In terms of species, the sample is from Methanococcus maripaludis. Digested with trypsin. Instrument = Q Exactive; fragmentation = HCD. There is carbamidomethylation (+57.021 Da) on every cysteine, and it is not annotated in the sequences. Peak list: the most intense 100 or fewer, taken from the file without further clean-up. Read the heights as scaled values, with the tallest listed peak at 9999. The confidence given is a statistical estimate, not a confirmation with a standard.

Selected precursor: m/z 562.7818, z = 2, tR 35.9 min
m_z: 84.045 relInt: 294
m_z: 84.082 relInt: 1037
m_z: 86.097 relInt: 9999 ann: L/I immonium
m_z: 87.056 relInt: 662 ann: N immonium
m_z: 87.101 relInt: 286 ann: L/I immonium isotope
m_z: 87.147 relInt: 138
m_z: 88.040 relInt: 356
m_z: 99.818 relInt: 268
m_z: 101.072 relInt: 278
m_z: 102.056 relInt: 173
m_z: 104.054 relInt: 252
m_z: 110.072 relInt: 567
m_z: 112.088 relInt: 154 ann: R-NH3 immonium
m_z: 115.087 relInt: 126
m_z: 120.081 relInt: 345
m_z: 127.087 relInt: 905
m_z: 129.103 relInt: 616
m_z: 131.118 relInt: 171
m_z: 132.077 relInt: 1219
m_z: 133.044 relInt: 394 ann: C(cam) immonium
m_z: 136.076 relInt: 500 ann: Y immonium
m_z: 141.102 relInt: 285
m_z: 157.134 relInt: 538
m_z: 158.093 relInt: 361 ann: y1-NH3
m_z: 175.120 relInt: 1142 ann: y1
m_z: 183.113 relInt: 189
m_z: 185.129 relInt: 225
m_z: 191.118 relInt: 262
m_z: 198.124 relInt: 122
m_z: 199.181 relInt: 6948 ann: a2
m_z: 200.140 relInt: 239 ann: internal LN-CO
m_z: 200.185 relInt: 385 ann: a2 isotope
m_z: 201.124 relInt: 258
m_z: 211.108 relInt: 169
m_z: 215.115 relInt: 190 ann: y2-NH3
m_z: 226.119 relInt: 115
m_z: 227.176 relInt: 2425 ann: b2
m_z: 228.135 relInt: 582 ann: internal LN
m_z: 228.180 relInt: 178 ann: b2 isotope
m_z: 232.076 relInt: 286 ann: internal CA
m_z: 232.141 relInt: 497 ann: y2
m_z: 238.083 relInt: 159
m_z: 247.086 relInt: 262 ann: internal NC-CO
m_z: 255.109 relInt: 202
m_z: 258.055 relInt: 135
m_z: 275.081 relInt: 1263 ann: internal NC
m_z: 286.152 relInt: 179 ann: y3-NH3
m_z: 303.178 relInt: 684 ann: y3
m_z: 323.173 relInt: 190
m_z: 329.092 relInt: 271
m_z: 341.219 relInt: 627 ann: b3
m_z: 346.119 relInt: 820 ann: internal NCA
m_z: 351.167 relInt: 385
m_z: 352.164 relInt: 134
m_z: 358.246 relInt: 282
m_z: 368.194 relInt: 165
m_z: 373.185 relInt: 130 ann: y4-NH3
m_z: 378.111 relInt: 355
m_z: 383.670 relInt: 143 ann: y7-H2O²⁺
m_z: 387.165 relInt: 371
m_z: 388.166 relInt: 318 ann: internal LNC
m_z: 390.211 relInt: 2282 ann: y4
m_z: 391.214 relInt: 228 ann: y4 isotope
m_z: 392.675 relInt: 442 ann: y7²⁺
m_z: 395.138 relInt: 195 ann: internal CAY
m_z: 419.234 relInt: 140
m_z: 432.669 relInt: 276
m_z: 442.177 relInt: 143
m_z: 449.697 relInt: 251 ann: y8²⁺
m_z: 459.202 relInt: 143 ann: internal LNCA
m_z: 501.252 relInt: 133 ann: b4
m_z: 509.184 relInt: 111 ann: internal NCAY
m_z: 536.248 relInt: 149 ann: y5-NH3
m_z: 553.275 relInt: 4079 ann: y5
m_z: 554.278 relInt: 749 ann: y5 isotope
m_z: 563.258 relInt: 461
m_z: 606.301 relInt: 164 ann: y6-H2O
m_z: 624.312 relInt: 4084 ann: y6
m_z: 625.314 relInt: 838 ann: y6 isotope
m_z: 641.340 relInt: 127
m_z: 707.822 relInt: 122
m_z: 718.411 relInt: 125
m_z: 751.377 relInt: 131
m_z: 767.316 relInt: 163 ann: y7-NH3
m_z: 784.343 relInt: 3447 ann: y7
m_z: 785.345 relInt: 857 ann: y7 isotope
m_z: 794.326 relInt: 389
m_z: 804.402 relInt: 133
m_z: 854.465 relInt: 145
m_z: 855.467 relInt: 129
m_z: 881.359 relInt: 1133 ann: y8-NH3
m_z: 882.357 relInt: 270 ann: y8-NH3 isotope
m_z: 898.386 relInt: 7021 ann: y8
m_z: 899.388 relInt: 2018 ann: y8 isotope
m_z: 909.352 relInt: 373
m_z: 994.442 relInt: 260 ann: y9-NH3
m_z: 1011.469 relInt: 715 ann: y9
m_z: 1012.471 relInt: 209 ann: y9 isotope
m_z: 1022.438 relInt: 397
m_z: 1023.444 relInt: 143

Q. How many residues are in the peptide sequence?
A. It contains 10 residues.

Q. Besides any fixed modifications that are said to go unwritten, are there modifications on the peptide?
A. Modifications to report: none.

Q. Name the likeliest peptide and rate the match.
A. LLNCAYSAGR - 99%

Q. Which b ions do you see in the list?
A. b2, b3 and b4.

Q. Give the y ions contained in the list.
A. y1, y2, y3, y4, y5, y6, y7, y8 and y9.